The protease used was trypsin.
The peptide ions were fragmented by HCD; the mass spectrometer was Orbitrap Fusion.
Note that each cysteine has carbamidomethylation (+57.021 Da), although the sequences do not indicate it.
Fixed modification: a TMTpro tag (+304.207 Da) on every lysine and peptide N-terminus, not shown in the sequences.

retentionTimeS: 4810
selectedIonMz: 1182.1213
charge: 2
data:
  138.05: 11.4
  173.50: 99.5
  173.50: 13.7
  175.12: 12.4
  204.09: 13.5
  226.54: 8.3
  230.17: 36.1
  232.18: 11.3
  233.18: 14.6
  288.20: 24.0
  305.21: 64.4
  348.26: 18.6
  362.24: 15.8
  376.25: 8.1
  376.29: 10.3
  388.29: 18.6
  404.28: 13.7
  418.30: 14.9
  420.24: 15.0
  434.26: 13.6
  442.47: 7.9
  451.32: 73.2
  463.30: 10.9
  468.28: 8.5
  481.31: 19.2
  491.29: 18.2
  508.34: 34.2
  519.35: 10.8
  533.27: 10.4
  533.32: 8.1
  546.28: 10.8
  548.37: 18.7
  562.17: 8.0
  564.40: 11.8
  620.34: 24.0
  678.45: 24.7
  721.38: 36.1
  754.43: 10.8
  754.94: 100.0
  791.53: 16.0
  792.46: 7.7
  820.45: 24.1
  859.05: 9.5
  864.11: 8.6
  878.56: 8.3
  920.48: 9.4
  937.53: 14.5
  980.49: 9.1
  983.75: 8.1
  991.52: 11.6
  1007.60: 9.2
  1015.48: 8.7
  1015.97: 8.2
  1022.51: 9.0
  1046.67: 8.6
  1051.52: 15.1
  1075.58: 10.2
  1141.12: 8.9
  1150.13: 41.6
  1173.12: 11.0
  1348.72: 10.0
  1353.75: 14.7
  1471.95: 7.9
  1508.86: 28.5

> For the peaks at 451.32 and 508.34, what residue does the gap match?
Peak-to-peak difference 57.02; matches glycine (G), residue mass 57.02.

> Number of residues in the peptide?
Residues: 17.

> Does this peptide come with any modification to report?
Yes, the peptide is modified: oxidation on M3.

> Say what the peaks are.
451.32 is y1, 508.34 is y2, 678.45 is y4, 791.53 is y5, 878.56 is y6, 1007.60 is y7, 362.24 is b1, 1015.48 is b6, 491.29 is b2-H2O, 721.38 is b4-CH4SO, 1022.51 is b7-CH4SO, 481.31 is a2, 1150.13 is precursor-CH4SO++, 1173.12 is precursor-H2O++, 305.21 is intact tag

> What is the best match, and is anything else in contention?
GFM(ox)ETEAAAQESLGLGK
ID confidence: almost certain

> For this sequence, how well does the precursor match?
The mass error is -2.3 ppm, as the calculated m/z is 1182.1241.

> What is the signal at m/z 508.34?
The ion y2 gives the peak at m/z 508.34; it corresponds to the last 2 residues (GK), charge 1+.

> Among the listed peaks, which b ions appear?
b1 and b6.

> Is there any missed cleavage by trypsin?
Count: 0.